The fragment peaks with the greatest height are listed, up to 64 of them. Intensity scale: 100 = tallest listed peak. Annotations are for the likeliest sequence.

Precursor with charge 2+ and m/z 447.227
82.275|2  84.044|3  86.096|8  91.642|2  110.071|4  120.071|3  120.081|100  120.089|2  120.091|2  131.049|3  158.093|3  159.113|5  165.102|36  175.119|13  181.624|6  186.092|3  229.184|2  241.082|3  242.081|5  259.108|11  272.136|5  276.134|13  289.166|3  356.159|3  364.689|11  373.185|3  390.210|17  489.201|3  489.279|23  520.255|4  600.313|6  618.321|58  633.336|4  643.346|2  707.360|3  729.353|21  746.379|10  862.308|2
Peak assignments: 175.12 y1, 289.17 y2, 390.21 y3, 489.28 y4, 618.32 y5, 746.38 y6, 276.13 b2, 158.09 y1-NH3, 272.14 y2-NH3, 373.19 y3-NH3, 600.31 y5-H2O, 729.35 y6-NH3, 364.69 y6-H2O^2, 259.11 b2-NH3, 84.04 immonium E-H2O, 120.08 immonium F
Sequences that fit:
1) FQEVTNR | very strong, 99%
Share of listed intensity explained: 74%
Bonds covered: 6 of 6
Measured neutral mass: 892.439 Da

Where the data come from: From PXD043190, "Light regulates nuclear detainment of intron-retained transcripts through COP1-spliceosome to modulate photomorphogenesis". Source species: Arabidopsis thaliana. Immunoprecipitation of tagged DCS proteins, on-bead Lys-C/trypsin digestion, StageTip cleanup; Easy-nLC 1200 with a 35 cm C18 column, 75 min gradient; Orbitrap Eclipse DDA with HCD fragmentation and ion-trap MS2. Experimental condition: genotype: DCS1 overexpression (YFP tag); treatment: immunoprecipitation bait DCS1 (YFP tag). Protein cleavage by trypsin. Tandem mass spectra were obtained by HCD.